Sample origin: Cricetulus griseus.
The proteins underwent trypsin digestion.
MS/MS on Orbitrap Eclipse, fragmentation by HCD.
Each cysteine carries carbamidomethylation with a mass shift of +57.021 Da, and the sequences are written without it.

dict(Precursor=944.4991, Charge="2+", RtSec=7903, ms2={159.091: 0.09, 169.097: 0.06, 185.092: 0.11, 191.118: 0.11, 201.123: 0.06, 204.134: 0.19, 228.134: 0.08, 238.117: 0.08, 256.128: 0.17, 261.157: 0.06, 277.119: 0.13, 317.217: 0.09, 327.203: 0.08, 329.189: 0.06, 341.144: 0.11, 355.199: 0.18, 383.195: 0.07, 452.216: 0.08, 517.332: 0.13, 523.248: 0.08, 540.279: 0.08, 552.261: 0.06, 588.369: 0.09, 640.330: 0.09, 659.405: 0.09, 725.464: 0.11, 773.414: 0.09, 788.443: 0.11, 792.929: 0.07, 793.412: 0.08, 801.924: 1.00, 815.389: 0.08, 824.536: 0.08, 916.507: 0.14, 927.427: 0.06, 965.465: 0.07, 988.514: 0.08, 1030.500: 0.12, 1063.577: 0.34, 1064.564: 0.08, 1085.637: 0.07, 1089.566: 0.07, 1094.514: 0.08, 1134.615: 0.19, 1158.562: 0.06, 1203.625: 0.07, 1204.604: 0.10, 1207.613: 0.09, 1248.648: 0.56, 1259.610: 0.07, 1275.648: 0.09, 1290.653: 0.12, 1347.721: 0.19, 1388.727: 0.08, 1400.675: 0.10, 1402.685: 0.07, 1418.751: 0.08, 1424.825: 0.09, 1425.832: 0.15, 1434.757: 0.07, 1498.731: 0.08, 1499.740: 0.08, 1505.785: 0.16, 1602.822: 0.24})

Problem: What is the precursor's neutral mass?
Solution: Evaluating 2 × (m/z − 1.00728) gives 1886.984 Da.

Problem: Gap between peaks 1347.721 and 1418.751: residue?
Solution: The step is 71.030; alanine (A) has residue mass 71.037 and matches it.

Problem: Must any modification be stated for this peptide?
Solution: No, none.

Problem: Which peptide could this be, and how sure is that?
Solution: GDIPSAVNAFQEAASLLGK
Certainty: strong
Competing matches: none close

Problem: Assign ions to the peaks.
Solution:
PS internal: 185.092
SL internal: 201.123
y2+: 204.134
PSA-H2O internal: 238.117
PSA internal: 256.128
y3+: 317.217
a4+: 355.199
b4+: 383.195
b5-H2O+: 452.216
y5+: 517.332
b6-H2O+: 523.248
PSAVNA internal: 540.279
y6+: 588.369
b7+: 640.330
y7+: 659.405
y8+: 788.443
y16-H2O++: 792.929
y16-NH3++: 793.412
y16++: 801.924
y9+: 916.507
y10+: 1063.577
y11+: 1134.615
y12+: 1248.648
y13+: 1347.721
y14+: 1418.751
y15+: 1505.785
y16+: 1602.822

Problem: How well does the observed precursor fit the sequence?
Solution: We calculate m/z 944.4942, so the error is +5.2 ppm.

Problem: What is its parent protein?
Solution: Nuclear autoantigenic sperm protein (Nasp, A0A8C2QDE0), residues 57 to 75.

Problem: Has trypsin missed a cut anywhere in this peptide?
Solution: No missed cleavages.

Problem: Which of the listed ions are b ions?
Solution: b4 and b7.